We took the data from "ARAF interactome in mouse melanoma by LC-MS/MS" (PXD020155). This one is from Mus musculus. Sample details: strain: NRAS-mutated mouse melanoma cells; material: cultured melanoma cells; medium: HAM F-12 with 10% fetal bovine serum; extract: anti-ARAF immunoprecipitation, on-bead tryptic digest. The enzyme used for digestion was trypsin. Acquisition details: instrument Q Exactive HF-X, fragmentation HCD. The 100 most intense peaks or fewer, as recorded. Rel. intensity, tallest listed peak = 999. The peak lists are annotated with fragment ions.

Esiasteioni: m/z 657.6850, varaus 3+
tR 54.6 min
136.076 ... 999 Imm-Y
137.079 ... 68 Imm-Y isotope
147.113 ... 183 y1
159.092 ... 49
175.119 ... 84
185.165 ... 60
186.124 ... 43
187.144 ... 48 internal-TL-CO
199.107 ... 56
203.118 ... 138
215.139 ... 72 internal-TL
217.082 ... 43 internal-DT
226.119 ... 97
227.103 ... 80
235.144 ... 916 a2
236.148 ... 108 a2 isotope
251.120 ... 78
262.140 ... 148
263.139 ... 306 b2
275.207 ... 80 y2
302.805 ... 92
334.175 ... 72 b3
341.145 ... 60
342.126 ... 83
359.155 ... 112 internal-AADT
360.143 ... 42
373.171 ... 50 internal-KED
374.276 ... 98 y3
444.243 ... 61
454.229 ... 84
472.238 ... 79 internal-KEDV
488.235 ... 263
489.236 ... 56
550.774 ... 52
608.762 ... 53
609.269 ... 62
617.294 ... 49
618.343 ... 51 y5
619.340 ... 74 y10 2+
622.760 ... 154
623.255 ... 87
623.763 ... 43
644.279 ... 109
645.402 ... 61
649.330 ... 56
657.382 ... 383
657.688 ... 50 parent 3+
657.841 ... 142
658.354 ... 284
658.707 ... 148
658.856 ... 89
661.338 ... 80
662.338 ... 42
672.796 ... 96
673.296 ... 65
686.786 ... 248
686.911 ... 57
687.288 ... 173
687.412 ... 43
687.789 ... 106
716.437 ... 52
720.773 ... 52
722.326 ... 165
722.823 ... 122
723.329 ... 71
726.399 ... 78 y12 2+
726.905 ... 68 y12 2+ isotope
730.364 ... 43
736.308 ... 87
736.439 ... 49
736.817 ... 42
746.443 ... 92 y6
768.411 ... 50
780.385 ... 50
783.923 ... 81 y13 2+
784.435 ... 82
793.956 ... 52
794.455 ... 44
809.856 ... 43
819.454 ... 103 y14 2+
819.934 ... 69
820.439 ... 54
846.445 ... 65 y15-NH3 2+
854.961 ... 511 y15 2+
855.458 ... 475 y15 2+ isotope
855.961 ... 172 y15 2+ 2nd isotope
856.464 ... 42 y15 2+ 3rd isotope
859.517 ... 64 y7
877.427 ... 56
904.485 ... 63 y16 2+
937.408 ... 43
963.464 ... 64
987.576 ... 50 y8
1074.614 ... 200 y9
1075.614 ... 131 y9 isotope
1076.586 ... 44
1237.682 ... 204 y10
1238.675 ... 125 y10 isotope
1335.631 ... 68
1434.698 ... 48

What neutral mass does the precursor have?
1970.033 Da, obtained as 3 × (m/z − 1.00728).

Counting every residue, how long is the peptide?
It has 17 residues.

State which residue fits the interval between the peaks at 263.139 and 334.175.
The interval measures 71.036 and matches alanine (A), residue mass 71.037.

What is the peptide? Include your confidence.
YVAADTLYSQIKEDVKK
Confidence: very strong, 99%

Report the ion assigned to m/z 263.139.
m/z: 263.139 | Ion: b2 | Description: the first 2 residues (YV), charge 1+

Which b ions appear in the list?
b2 and b3.